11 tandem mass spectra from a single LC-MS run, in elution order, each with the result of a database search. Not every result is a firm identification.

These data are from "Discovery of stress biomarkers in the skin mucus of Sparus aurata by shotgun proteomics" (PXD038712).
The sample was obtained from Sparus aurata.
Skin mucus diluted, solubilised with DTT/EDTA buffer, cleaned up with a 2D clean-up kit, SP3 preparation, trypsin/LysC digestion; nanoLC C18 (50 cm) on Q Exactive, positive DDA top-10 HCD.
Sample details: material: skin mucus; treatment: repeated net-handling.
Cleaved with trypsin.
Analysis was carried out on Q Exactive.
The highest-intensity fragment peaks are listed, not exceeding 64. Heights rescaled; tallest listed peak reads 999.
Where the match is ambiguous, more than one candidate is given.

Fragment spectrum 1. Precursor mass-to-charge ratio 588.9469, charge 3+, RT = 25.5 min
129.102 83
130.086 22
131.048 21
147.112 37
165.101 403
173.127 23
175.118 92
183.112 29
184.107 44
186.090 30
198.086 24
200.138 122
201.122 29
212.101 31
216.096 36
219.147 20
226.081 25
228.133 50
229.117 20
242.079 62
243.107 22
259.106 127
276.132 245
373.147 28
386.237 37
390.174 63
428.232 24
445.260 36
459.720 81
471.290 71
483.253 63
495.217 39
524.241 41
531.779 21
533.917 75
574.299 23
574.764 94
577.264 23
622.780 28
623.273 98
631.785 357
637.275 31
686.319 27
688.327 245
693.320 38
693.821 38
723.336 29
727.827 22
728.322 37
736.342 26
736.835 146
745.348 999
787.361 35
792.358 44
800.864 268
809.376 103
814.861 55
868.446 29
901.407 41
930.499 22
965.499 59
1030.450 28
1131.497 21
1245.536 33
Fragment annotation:
- y1, 175.118
- int(NT-H2O), 198.086
- int(NI-CO), 200.138
- int(NT), 216.096
- int(NI), 228.133
- int(QN), 243.107
- b2-NH3, 259.106
- b2, 276.132
- b3-NH3, 373.147
- b3, 390.174
- y3-NH3, 428.232
- y3, 445.260
- y7²⁺, 459.720
- y8²⁺, 524.241
- y4, 574.299
- y9²⁺, 574.764
- y10-H2O²⁺, 622.780
- y10-NH3²⁺, 623.273
- y10²⁺, 631.785
- y5-NH3, 686.319
- y11²⁺, 688.327
- y12-H2O²⁺, 736.342
- y12-NH3²⁺, 736.835
- y12²⁺, 745.348
- y6-NH3, 787.361
- y13-NH3²⁺, 800.864
- y13²⁺, 809.376
- y7-NH3, 901.407
- y8-NH3, 1030.450
- y9-NH3, 1131.497
- y10-NH3, 1245.536
Proposed sequence: FQNINTENTEENRR, 0.99
Precursor mass error: +0.1 ppm
Share of listed intensity explained: 69%
Stretches of unproven order: N8-E10, N12-R13

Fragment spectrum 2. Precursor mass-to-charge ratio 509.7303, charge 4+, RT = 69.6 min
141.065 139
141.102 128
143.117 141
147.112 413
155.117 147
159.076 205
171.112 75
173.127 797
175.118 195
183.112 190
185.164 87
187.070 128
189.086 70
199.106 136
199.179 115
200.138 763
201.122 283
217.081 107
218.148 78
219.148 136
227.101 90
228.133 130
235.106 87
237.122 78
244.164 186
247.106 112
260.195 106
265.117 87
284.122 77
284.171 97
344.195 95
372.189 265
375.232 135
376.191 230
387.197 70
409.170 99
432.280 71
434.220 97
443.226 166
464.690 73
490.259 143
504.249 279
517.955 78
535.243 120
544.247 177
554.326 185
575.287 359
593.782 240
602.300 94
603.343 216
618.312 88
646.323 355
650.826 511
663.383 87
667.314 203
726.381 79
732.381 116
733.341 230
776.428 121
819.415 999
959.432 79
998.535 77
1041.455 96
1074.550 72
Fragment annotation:
- y1, 147.112
- y2, 284.171
- y8-H2O²⁺, 535.243
- y8²⁺, 544.247
- y9²⁺, 593.782
- y10²⁺, 667.314
- y7, 959.432
Proposed sequence: MSSYAYFVQTC(+57.02)REEHK, 0.90
Precursor mass error: -0.3 ppm
Share of listed intensity explained: 11%
Stretches of unproven order: M1-Y6, T10-E14

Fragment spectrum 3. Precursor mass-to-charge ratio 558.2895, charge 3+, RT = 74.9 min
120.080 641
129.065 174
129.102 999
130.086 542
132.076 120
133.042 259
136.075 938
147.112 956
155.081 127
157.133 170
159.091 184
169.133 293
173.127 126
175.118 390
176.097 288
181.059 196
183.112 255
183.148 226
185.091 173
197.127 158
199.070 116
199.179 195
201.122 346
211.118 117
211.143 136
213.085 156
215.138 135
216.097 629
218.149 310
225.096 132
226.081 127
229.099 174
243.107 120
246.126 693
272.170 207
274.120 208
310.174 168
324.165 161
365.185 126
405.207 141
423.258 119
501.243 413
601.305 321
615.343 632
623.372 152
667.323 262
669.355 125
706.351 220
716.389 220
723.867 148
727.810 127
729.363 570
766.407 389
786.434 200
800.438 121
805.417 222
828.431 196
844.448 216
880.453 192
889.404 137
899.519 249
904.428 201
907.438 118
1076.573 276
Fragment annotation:
- y1-H2O, 129.102
- y1-NH3, 130.086
- a1, 133.042
- immonium Y, 136.075
- y1, 147.112
- a2, 246.126
- b2, 274.120
- int(VSH), 324.165
- y5, 669.355
- y6, 766.407
- y7, 880.453
- b8, 907.438
- y9, 1076.573
Proposed sequence: C(+57.02)LVSHPVNPPYYVK, 0.90
Precursor mass error: +1.4 ppm
Share of listed intensity explained: 34%
Stretches of unproven order: C1-L2, V3-H5, P6-V7, P10-V13

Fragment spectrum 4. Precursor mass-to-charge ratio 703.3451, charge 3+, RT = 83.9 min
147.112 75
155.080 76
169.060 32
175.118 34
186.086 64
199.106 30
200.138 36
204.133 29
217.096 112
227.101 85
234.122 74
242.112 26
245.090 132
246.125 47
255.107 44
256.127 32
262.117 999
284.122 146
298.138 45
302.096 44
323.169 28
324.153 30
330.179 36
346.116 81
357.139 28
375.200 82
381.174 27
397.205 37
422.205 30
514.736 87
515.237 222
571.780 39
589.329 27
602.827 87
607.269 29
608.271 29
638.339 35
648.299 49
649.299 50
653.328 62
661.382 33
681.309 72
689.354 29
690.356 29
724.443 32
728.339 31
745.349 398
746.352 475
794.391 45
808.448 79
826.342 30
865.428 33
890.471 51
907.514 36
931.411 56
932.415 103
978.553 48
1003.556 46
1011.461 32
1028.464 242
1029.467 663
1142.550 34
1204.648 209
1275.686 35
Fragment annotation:
- y1, 147.112
- b2-NH3, 169.060
- b2, 186.086
- b3, 346.116
- y11²⁺, 602.827
- y6, 661.382
- y7, 808.448
- y8, 907.514
- y9, 978.553
- y11, 1204.648
- y12, 1275.686
Proposed sequence: ANC(+57.02)IDSTAAPEAVFASEVKK, 0.90
Precursor mass error: -5.7 ppm
Share of listed intensity explained: 13%
Stretches of unproven order: A1-N2, I4-A8, P10-E11, A15-K19
Probable co-eluting peptide: FNLPGEPPESMGK/2 at m/z 701.84, with y2 204.133, b2 262.117, b3 375.200, y4 422.205, y6 648.299, y7 745.349, y9 931.411, y10 1028.464

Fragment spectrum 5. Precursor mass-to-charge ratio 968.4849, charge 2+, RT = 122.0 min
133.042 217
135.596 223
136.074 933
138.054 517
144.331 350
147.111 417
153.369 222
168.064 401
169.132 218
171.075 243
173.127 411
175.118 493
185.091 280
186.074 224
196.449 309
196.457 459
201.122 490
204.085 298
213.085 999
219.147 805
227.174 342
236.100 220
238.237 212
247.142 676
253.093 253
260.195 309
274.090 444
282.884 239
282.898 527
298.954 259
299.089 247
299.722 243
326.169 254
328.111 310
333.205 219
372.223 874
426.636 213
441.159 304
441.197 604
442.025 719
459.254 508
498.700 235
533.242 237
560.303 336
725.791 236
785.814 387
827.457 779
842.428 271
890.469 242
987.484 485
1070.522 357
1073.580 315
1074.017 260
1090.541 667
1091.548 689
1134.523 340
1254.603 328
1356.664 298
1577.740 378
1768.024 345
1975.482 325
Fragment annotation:
- immonium C(cam), 133.042
- y1, 147.111
- y2-NH3, 201.122
- a2, 219.147
- b2, 247.142
- y4, 372.223
- y5, 459.254
- y6, 560.303
- y9, 827.457
- y10, 987.484
- y11-CH4SO, 1070.522
- y11, 1134.523
Proposed sequence: FVLSGANIM(+15.99)C(+57.02)PGLTSPGAK, 0.90
Precursor mass error: -2.1 ppm
Share of listed intensity explained: 26%
Stretches of unproven order: F1-V2, L3-I8, P11-L13, P16-A18

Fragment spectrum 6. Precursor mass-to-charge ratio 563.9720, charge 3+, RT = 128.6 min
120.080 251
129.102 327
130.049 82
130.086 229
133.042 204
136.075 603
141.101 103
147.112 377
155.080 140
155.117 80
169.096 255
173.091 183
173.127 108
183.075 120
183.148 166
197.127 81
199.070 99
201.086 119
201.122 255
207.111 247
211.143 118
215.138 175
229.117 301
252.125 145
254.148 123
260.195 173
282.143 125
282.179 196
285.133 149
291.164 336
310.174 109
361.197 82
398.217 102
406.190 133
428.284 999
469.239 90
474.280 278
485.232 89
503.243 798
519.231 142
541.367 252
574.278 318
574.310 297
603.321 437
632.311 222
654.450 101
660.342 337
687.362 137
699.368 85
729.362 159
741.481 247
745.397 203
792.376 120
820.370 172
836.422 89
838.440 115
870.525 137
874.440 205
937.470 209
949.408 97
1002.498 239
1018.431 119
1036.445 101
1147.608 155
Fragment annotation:
- immonium F, 120.080
- y1-H2O, 129.102
- y1-NH3, 130.086
- immonium C(cam), 133.042
- y1, 147.112
- y2, 260.195
- int(IPA), 282.179
- b3, 361.197
- y4, 428.284
- b4, 474.280
- y5, 541.367
- b5, 603.321
- y6, 654.450
- b6, 660.342
- y7, 741.481
- a7, 792.376
- b7, 820.370
- y8, 870.525
- b8, 949.408
- b9-H2O, 1018.431
- b9, 1036.445
Proposed sequence: RFGLEGC(+57.02)ESLIPALK, 0.99
Precursor mass error: +1.3 ppm
Share of listed intensity explained: 40%
Stretches of unproven order: R1-G3, P12-A13
Probable co-eluting peptide: AYFHLLEQIAPDGSK/3 at m/z 563.63, with y3 291.164, y4 406.190, y5 503.243, b4 519.231, y6 574.278, b5 632.311, y7 687.362, b6 745.397, b7 874.440, b8 1002.498

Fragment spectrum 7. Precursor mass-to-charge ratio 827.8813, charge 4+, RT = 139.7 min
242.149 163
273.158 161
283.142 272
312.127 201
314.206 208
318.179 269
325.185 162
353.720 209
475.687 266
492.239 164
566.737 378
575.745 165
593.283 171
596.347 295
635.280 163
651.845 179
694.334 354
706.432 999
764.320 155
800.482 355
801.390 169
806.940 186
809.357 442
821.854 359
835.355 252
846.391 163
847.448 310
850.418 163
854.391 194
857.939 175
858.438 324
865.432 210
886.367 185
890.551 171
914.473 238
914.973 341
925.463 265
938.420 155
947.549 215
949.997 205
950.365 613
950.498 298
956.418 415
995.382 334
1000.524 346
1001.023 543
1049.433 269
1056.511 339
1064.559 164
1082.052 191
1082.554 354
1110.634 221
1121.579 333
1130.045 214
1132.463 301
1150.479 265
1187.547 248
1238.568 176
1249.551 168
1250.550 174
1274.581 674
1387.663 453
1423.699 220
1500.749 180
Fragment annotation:
- y3-NH3, 314.206
- b8²⁺, 475.687
- b10-H2O²⁺, 566.737
- b10²⁺, 575.745
- y5, 596.347
- y12²⁺, 694.334
- y16²⁺, 865.432
- b8-CH4SO, 886.367
- y8, 925.463
- b8, 950.365
- b9, 1049.433
- y9, 1056.511
- b10-H2O, 1132.463
- b10, 1150.479
- y10, 1187.547
- b11, 1249.551
- b11 13C, 1250.550
- y11, 1274.581
- y12, 1387.663
- y13, 1500.749
Proposed sequence: MM(+15.99)VDRDGEVTVTNDGATILSMMDVDHQIAK, 0.50; M(+15.99)MVDRDGEVTVTNDGATILSMMDVDHQIAK, 0.35
The doubt is over which residue is modified.

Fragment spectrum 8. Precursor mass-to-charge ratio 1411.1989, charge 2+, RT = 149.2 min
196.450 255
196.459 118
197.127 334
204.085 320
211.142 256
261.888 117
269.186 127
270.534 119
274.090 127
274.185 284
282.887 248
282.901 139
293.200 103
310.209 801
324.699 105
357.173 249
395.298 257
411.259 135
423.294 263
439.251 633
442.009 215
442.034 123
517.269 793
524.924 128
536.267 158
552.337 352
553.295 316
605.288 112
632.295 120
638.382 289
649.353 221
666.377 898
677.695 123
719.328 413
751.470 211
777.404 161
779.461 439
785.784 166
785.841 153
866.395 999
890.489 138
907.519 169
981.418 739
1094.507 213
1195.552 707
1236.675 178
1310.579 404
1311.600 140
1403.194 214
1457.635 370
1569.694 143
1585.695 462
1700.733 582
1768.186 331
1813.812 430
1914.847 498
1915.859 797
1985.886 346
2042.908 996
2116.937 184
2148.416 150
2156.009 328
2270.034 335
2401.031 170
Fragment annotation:
- int(PV), 197.127
- b2, 211.142
- y2, 274.185
- b3, 310.209
- int(LEN), 357.173
- a4, 395.298
- b4, 423.294
- int(PVLE), 439.251
- y4, 517.269
- b5, 552.337
- int(PVLEN), 553.295
- y5, 632.295
- a6, 638.382
- b6-NH3, 649.353
- b6, 666.377
- y6, 719.328
- a7, 751.470
- b7, 779.461
- y7, 866.395
- b9-NH3, 890.489
- b9, 907.519
- y8, 981.418
- y9, 1094.507
- y10, 1195.552
- b12, 1236.675
- y11, 1310.579
- y12, 1457.635
- y13, 1585.695
- y14, 1700.733
- y15, 1813.812
- y16, 1914.847
- y16 13C, 1915.859
- y17, 1985.886
- y18, 2042.908
- y19, 2156.009
- y20, 2270.034
Proposed sequence: IPVLENLGATLDQFDTIDFSDNEVR, 0.99
Precursor mass error: +0.5 ppm
Share of listed intensity explained: 78%
Stretches of unproven order: I1-P2, N22-E23, V24-R25

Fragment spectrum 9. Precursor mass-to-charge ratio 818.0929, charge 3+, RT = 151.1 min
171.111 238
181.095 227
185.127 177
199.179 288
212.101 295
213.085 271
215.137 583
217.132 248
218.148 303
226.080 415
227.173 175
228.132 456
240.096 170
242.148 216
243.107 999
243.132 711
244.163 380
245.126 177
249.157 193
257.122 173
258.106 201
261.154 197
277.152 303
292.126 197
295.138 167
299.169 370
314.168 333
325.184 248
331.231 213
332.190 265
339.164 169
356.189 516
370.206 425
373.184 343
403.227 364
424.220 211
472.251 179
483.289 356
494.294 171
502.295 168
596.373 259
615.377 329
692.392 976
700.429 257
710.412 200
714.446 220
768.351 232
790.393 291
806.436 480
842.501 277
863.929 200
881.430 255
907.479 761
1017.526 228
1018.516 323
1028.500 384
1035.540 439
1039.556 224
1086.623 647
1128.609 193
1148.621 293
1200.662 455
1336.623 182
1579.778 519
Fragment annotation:
- a2, 215.137
- y2, 218.148
- b2, 243.132
- b3, 314.168
- y3, 331.231
- int(YLF), 424.220
- y4, 494.294
- y6, 692.392
- b6, 768.351
- y7, 806.436
- b7, 881.430
- y8, 907.479
- y9-H2O, 1017.526
- y9-NH3, 1018.516
- b8, 1028.500
- y9, 1035.540
- y10, 1148.621
Proposed sequence: LEAYQYLFYLLQTNPTYLAK, 0.90
Precursor mass error: -6.4 ppm
Share of listed intensity explained: 33%
Stretches of unproven order: L1-E2, Y4-Y6, Y9-L10, P15-T16, A19-K20
Probable co-eluting peptide: INAALINPTMLVNPFQVLVAANK/3 at m/z 817.80, with b2 228.132, y2 261.154, b3 299.169, y3 332.190, b4 370.206, y4 403.227, b5 483.289, y5 502.295, b6 596.373, y6 615.377, b7 710.412, y7 714.446, y8 842.501, b10 1039.556, y10 1086.623, y11 1200.662

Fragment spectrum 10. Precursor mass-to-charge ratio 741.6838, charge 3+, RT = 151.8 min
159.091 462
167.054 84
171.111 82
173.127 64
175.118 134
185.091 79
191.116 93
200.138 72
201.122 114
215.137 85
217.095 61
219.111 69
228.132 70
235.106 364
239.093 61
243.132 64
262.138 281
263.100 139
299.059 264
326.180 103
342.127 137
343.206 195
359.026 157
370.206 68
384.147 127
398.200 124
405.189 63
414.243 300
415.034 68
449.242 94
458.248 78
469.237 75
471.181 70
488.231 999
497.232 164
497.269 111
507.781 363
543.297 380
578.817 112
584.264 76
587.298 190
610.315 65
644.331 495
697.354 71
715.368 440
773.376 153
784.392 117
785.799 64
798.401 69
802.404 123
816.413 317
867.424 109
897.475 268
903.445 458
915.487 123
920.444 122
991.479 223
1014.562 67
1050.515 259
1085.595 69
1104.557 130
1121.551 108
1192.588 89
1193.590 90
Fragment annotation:
- immonium W, 159.091
- a2, 235.106
- y2, 262.138
- b2, 263.100
- int(PED), 342.127
- int(PGDN), 384.147
- int(AFW), 405.189
- y4, 488.231
- int(PGDNI), 497.232
- y5, 587.298
- int(PGDNII), 610.315
- y6, 773.376
- y7, 920.444
- y8, 991.479
- y9, 1104.557
Proposed sequence: DFSWSPGDNIIAFWVPEDK, 0.90
Precursor mass error: -1.1 ppm
Share of listed intensity explained: 34%
Stretches of unproven order: D1-F2, S3-I10, P16-E17, D18-K19

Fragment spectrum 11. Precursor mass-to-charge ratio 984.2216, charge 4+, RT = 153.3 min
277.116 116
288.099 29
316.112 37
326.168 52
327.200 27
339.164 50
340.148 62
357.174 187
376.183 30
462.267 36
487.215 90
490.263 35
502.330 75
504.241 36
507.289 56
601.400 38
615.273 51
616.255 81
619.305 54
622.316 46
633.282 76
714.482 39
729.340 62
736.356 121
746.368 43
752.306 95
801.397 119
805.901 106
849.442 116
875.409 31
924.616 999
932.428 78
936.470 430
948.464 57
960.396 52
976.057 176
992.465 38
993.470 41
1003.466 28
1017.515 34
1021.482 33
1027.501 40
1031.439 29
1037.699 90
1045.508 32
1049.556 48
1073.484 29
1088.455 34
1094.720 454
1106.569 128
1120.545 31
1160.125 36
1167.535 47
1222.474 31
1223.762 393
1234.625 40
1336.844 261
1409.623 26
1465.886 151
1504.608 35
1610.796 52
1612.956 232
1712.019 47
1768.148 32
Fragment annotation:
- b4, 327.200
- a5, 462.267
- b5, 490.263
- y4, 507.289
- y5, 622.316
- y6, 736.356
- y7, 849.442
- y8, 936.470
- b10-H2O, 1003.466
- b10, 1021.482
- y9, 1049.556
- y10, 1106.569
- b11, 1120.545
- y12, 1234.625
- b14, 1409.623
Proposed sequence: GVLGYTEDSVVSSDFIGDTHSSIFDAGAGISLNDNFVK, 0.90
Precursor mass error: -0.5 ppm
Share of listed intensity explained: 19%
Stretches of unproven order: G1-G4, T6-V10, S12-D14, F15-A26, G27-A28, N35-K38